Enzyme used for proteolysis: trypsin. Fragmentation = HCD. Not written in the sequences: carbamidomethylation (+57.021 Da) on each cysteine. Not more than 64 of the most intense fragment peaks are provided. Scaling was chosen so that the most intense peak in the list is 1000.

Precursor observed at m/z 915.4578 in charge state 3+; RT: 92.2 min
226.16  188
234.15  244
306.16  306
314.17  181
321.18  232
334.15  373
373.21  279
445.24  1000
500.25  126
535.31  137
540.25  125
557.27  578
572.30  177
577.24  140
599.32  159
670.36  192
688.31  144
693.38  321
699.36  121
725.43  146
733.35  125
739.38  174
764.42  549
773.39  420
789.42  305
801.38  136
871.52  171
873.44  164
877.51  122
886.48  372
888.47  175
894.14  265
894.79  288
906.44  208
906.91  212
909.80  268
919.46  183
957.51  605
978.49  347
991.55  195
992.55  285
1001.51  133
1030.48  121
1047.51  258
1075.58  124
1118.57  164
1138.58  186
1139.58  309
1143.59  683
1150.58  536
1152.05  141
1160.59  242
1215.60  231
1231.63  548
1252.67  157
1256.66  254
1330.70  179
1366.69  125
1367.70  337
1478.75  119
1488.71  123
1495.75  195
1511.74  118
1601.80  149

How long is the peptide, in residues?
24 residues.

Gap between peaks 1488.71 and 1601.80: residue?
A residue mass of 113.08, that of leucine or isoleucine (L/I), matches the observed gap of 113.09.

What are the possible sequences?
KPTTTM[Oxidation]IPDVDCLLWAIGRDPNSK (90%)

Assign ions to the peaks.
y2+ = 234.15; y4+ = 445.24; y7+ = 773.39; y9+ = 957.51; y10+ = 1143.59; y10++ = 572.30; y11+ = 1256.66; y17++ = 978.49; b2+ = 226.16; b7+ = 789.42; b8+ = 886.48; b9+ = 1001.51; b11+ = 1215.60; b12++ = 688.31; b13+ = 1488.71; b14+ = 1601.80; b20++ = 1150.58; parent-NH3+++ = 909.80
Probably mixed in: FWQDLM[Oxidation]NIAGTTLSSK, charge 2, m/z 914.45; its peaks: y3+ = 321.18; b2+ = 334.15; y5+ = 535.31; y7+ = 693.38; y8+ = 764.42; y10+ = 991.55; y11+ = 1138.58; y13+ = 1366.69